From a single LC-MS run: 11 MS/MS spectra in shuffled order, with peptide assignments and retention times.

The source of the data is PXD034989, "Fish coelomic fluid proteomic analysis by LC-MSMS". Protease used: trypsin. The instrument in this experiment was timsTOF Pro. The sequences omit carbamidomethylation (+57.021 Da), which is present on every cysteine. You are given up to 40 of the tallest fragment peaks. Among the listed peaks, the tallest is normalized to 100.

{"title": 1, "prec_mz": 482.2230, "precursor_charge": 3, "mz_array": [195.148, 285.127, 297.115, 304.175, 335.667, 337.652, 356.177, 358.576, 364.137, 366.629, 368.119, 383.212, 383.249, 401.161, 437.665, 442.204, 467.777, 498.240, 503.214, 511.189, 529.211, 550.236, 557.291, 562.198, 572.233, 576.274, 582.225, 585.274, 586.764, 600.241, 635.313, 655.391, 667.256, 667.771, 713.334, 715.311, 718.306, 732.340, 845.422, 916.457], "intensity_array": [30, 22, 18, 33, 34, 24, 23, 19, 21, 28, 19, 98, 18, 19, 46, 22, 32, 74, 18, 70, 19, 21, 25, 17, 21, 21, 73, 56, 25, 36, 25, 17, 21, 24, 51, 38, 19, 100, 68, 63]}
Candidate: EDFHAIFSDHAR 0.99
Assigned peaks: 383.212 is y3, 498.240 is y4, 511.189 is b4-H2O, 529.211 is b4, 582.225 is b5-H2O, 585.274 is y5, 600.241 is b5, 713.334 is b6, 715.311 is y6-NH3, 732.340 is y6, 845.422 is y7, 916.457 is y8
Elution time: 38.3 minutes

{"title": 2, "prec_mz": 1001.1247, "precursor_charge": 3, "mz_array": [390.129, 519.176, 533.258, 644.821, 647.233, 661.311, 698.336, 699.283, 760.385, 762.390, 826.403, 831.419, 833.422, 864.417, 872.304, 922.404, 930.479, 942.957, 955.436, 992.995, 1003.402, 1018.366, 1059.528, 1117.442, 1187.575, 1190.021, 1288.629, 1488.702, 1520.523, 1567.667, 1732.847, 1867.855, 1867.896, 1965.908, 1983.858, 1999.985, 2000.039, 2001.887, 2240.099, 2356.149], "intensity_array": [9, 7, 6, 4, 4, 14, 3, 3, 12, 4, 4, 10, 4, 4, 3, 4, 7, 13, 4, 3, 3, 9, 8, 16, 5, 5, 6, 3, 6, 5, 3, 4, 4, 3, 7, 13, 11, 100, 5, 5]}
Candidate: (ac)-M(ox)EAEQNQEVPEAVAETQEVAVQQEEK 0.99
Assigned peaks: 390.129 is b3, 519.176 is b4, 533.258 is y4, 644.821 is y11^2+, 647.233 is b5, 661.311 is y5, 760.385 is y6, 831.419 is y7, 872.304 is b7-NH3, 930.479 is y8, 942.957 is y17^2+, 1018.366 is b8, 1059.528 is y9, 1117.442 is b9, 1187.575 is y10, 1288.629 is y11, 1488.702 is y13, 1567.667 is b14-NH3, 1867.896 is y17-NH3
Elution time: 70.3 minutes

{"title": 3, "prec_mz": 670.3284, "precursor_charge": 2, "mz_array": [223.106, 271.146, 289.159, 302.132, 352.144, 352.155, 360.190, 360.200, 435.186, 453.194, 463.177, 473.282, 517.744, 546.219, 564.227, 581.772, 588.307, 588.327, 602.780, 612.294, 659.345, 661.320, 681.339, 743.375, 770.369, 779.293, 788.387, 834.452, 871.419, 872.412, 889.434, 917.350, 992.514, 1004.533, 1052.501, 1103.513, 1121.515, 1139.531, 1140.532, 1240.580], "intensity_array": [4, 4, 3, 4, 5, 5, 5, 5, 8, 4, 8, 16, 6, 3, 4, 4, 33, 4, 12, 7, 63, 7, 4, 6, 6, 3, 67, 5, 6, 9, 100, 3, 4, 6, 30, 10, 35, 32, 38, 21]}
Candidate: VTSYTEADLANR 0.99
Assigned peaks: 289.159 is y2, 302.132 is int TEA, 360.200 is y3, 453.194 is int TSYT, 473.282 is y4, 517.744 is y9-H2O^2+, 588.307 is y5, 659.345 is y6, 661.320 is parent-H2O^2+, 788.387 is y7, 871.419 is y8-H2O, 872.412 is y8-NH3, 889.434 is y8, 1052.501 is y9, 1121.515 is y10-H2O, 1139.531 is y10, 1140.532 is y10 M+1, 1240.580 is y11
Elution time: 30.0 minutes

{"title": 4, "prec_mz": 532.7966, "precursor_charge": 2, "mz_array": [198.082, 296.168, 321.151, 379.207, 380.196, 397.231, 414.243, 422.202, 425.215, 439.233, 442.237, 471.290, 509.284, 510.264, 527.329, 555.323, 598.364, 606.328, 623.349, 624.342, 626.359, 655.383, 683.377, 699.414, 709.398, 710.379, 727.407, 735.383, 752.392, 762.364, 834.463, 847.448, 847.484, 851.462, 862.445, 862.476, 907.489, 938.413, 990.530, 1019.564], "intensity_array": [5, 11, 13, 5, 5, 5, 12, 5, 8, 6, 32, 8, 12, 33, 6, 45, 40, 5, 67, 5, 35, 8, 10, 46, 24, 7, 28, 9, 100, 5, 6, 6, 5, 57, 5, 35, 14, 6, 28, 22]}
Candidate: GRVELATYR 0.99
Assigned peaks: 296.168 is b3-NH3, 321.151 is y2-NH3, 414.243 is a4, 422.202 is y3-NH3, 425.215 is b4-NH3, 439.233 is y3, 442.237 is b4, 510.264 is y4, 527.329 is a5, 555.323 is b5, 598.364 is a6, 606.328 is y5-NH3, 623.349 is y5, 626.359 is b6, 699.414 is a7, 709.398 is b7-H2O, 710.379 is b7-NH3, 727.407 is b7, 752.392 is y6, 851.462 is y7, 990.530 is y8-NH3
Elution time: 16.2 minutes

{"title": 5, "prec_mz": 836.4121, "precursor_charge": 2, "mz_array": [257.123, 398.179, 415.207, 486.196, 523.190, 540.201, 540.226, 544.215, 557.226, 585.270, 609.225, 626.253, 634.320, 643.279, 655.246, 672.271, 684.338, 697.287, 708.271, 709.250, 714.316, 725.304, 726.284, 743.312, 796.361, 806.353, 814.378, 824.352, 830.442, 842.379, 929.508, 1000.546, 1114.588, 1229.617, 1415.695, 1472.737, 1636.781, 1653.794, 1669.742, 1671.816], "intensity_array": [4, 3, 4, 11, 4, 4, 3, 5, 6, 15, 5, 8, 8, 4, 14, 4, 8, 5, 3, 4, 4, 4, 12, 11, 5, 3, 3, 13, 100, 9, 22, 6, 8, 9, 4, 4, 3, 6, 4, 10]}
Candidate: AQGWDNAVPVCEVVK 0.99
Assigned peaks: 257.123 is b3, 585.270 is int PVCEV, 634.320 is y5, 655.246 is b6-NH3, 672.271 is b6, 684.338 is int PVCEVV, 725.304 is b7-H2O, 726.284 is b7-NH3, 743.312 is b7, 814.378 is a8, 830.442 is y7, 842.379 is b8, 929.508 is y8, 1000.546 is y9, 1114.588 is y10, 1229.617 is y11, 1415.695 is y12, 1671.816 is parent
Elution time: 62.4 minutes

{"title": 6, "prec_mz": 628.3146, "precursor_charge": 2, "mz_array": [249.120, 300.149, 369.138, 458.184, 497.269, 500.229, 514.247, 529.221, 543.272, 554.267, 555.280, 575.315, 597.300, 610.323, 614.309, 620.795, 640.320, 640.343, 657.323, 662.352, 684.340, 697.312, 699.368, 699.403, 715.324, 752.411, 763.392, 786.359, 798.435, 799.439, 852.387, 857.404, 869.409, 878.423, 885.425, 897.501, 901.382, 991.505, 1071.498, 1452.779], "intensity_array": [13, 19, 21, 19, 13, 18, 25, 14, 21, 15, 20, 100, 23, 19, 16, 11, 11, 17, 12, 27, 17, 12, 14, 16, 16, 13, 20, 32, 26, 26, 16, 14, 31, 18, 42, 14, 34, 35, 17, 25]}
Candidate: YTLDTSPPFSK 0.99
Assigned peaks: 575.315 is y5, 662.352 is y6, 763.392 is y7, 857.404 is b8-H2O, 878.423 is y8, 991.505 is y9
Elution time: 50.2 minutes

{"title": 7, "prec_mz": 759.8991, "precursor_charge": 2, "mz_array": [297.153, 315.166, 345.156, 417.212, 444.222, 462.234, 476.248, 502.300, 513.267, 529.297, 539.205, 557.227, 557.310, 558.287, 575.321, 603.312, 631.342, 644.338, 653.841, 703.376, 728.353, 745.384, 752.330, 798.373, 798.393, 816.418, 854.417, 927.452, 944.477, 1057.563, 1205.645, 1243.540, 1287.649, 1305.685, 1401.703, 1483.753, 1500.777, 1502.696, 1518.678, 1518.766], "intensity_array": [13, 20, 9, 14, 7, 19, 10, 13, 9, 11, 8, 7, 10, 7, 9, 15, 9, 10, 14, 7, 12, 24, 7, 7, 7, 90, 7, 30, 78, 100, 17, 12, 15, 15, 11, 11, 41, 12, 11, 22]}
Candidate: VNTFIQANENQLK 0.99
Assigned peaks: 297.153 is b3-H2O, 315.166 is b3, 444.222 is b4-H2O, 462.234 is b4, 476.248 is int NTFI, 502.300 is y4, 557.310 is b5-H2O, 558.287 is b5-NH3, 575.321 is b5, 631.342 is y5, 644.338 is y11-H2O^2+, 703.376 is b6, 728.353 is y6-NH3, 745.384 is y6, 816.418 is y7, 927.452 is y8-NH3, 944.477 is y8, 1057.563 is y9, 1305.685 is y11, 1401.703 is y12-H2O
Elution time: 44.2 minutes

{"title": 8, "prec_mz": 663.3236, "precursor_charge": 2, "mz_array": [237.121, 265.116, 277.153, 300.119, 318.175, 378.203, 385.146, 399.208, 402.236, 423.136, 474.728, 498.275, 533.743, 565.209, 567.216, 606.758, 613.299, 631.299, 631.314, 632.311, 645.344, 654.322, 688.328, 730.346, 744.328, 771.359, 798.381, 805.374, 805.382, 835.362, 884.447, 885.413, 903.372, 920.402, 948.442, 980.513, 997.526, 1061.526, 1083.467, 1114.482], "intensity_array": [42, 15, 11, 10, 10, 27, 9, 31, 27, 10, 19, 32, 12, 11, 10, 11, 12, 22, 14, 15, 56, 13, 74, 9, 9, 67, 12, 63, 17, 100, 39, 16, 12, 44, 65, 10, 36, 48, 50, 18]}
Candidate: TYLIM(ox)GNDGPTK 0.99
Assigned peaks: 237.121 is a2, 265.116 is b2, 277.153 is int YL, 378.203 is b3, 402.236 is y4, 474.728 is y9^2+, 613.299 is y6-H2O, 631.299 is y6, 654.322 is parent-H2O^2+, 688.328 is y7, 771.359 is y8-CH4SO, 835.362 is y8, 884.447 is y9-CH4SO, 948.442 is y9, 997.526 is y10-CH4SO, 1061.526 is y10
Another precursor seems to contribute: DEYDCFVSHR, charge 2, m/z 664.27; its peaks: 399.208 is y3, 498.275 is y4, 645.344 is y5, 805.374 is y6, 920.402 is y7, 1083.467 is y8
Elution time: 30.8 minutes

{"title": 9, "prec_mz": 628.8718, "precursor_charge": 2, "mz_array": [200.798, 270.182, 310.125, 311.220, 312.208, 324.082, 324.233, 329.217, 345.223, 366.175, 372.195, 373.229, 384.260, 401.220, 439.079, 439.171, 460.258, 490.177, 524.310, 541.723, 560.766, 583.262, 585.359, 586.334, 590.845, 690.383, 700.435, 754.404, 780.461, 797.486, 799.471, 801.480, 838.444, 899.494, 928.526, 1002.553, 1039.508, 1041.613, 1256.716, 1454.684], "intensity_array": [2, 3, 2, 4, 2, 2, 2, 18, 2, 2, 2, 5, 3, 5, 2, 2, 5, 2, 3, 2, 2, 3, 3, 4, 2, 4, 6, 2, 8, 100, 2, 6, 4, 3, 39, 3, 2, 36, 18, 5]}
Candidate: SKLMPILEAVR 0.99
Assigned peaks: 329.217 is b3, 345.223 is y3, 373.229 is int KLM, 460.258 is b4, 524.310 is int PILEA, 585.359 is y10^2+, 700.435 is y6, 780.461 is y7-NH3, 797.486 is y7, 928.526 is y8, 1041.613 is y9
Elution time: 56.1 minutes

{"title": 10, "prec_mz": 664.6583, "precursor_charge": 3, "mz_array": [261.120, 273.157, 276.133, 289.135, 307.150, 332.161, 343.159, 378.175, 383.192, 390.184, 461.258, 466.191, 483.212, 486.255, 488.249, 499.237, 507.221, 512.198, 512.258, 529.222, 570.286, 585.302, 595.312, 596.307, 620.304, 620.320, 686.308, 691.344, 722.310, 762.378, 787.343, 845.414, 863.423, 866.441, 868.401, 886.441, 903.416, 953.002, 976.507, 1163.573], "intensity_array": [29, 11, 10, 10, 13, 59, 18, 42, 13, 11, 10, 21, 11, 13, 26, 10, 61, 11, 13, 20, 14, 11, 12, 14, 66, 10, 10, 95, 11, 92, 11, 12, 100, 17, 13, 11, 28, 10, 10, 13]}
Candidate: (ac)-AFAGVLNDADITAALEACK 0.99
Assigned peaks: 261.120 is b2, 276.133 is int FAG, 332.161 is b3, 343.159 is int LND, 378.175 is y3, 488.249 is b5, 507.221 is y4, 620.304 is y5, 691.344 is y6, 762.378 is y7, 845.414 is y8-H2O, 863.423 is y8, 866.441 is y17^2+, 976.507 is y9
Elution time: 97.2 minutes

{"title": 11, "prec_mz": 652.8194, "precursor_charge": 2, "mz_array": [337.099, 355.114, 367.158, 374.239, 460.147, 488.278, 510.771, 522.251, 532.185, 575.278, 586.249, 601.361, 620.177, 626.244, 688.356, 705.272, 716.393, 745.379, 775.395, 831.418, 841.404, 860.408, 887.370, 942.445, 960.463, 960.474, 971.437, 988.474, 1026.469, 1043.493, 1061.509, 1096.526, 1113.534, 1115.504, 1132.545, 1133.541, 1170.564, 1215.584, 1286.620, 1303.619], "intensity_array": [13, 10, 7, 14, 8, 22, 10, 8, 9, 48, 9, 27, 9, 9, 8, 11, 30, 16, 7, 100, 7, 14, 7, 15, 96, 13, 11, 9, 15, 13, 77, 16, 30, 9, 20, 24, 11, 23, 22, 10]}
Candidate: ATATEDDINGAVK 0.99
Assigned peaks: 374.239 is y4, 488.278 is y5, 522.251 is y10-H2O^2+, 601.361 is y6, 716.393 is y7, 831.418 is y8, 942.445 is y9-H2O, 960.463 is y9, 1043.493 is y10-H2O, 1061.509 is y10, 1132.545 is y11, 1133.541 is y11 M+1, 1215.584 is y12-H2O
Elution time: 22.0 minutes